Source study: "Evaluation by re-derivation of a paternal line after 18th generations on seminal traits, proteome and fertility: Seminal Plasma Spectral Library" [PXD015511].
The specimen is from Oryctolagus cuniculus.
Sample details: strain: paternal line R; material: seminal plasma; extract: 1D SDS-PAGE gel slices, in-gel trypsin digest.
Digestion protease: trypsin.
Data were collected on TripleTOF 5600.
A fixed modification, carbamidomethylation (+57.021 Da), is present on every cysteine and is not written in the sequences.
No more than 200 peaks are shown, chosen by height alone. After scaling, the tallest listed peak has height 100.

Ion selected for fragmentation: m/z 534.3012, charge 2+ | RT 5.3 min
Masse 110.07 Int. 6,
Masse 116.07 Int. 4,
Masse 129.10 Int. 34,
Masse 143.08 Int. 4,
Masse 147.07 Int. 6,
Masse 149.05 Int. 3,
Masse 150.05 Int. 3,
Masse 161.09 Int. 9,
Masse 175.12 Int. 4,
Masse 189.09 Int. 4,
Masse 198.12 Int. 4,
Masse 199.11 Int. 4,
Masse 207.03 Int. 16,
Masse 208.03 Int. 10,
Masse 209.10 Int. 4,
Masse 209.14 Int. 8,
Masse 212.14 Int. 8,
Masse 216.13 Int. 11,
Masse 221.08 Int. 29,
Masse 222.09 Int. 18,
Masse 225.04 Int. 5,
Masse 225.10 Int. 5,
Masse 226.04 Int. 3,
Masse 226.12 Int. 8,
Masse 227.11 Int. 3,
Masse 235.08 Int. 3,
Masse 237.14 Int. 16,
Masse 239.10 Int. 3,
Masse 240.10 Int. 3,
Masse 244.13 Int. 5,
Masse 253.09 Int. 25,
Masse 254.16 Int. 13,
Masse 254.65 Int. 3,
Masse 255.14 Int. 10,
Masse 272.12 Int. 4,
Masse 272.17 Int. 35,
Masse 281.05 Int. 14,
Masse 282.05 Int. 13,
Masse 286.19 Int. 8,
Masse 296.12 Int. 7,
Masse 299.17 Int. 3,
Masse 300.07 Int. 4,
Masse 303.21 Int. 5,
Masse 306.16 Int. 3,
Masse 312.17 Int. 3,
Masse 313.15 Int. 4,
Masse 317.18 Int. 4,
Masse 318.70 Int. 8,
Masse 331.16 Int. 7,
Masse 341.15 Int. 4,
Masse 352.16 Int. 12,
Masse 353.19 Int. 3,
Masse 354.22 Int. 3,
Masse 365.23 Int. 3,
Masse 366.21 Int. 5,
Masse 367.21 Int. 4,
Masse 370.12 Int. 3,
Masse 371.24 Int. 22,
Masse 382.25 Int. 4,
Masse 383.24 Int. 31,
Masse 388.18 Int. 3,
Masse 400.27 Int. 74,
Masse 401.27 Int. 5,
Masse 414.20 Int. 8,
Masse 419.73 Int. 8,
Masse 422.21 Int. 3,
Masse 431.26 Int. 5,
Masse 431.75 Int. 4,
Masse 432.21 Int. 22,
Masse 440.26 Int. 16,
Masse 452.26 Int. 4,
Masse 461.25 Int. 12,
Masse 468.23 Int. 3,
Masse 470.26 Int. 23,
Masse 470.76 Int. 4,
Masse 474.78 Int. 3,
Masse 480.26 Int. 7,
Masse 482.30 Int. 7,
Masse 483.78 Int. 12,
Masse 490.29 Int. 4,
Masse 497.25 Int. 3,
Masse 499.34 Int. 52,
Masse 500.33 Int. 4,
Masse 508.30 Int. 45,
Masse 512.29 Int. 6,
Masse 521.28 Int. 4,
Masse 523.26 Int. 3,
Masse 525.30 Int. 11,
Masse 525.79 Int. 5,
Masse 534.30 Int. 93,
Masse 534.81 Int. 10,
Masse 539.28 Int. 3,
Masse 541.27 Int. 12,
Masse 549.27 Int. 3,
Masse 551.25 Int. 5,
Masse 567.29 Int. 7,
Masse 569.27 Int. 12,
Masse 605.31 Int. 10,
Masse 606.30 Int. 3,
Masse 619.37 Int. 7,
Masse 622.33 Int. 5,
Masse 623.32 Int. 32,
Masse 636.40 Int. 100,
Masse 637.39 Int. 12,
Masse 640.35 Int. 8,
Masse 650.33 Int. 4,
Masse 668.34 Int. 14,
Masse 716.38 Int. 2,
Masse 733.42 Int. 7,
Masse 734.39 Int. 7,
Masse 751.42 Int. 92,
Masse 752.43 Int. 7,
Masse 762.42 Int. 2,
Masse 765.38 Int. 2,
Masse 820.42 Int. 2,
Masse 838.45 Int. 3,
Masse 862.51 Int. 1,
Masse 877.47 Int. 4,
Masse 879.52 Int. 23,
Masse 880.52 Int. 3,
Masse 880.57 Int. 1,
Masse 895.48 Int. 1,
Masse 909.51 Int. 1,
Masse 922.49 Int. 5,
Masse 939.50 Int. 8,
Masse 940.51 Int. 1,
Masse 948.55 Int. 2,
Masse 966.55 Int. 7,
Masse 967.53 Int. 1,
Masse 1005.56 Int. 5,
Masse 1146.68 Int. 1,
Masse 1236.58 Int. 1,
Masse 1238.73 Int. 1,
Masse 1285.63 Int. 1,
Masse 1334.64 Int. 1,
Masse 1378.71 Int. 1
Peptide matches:
* TSKDHVPRK (near certain, 99%)
Chemical formula: C45H78N16O14
Mass error: -0.5 ppm
Explained intensity: 63%
Bonds covered: 8 of 8
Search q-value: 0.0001
Protein: Semen coagulum protein (SVP200, A0A7M1IL81)
Residues: 118-126
Taxon: Oryctolagus cuniculus
Observed mass: 1066.588 Da
Order not shown by the fragments: none
Assigned peaks: 110.07: Imm-H, 129.10: y1-H2O, 161.09: a2, 189.09: b2, 198.12: int. SK-H2O, 209.14: int. HV-CO, 216.13: int. SK, 225.10: int. DH-CO, 237.14: int. HV, 244.13: int. KD, 253.09: int. DH, 254.16: int. PR, 286.19: y2-NH3, 299.17: b3-H2O, 303.21: y2, 317.18: b3, 318.70: y5²⁺, 331.16: int. SKD, 352.16: int. DHV, 382.25: y3-H2O, 383.24: y3-NH3, 400.27: y3, 414.20: b4-H2O, 431.26: y7-H2O²⁺, 431.75: y7-NH3²⁺, 432.21: b4, 440.26: y7²⁺, 461.25: b8²⁺, 474.78: y8-H2O²⁺, 480.26: int. KDHV, 482.30: y4-NH3, 483.78: y8²⁺, 499.34: y4, 525.30: precursor-H2O²⁺, 525.79: precursor-NH3²⁺, 534.30: precursor²⁺, 534.81: precursor²⁺+i, 541.27: a5, 551.25: b5-H2O, 569.27: b5, 619.37: y5-NH3, 636.40: y5, 637.39: y5+i, 650.33: b6-H2O, 668.34: b6, 733.42: y6-H2O, 734.39: y6-NH3, 751.42: y6, 752.43: y6+i, 765.38: b7, 879.52: y7, 880.52: y7+i, 948.55: y8-H2O, 966.55: y8